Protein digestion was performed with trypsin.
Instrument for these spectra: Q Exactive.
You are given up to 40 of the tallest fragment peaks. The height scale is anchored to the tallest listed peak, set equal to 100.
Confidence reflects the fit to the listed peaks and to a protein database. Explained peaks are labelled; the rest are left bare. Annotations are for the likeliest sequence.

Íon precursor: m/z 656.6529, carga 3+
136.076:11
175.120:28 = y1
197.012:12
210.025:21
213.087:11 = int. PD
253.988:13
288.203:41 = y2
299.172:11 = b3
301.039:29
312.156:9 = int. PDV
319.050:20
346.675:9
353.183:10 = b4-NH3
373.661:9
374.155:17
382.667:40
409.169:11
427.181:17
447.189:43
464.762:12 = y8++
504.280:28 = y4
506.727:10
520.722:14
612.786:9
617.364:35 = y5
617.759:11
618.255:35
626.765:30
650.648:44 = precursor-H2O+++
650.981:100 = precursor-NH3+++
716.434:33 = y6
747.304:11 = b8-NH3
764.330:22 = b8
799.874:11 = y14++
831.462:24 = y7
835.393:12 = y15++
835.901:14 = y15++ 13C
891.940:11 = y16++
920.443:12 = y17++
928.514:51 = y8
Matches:
  QGLAAVADEFPDVISEIR with a potassium ion in place of a proton (+37.956 Da); the site is not settled (confidence 90%)
Precursor neutral mass: 1966.937 Da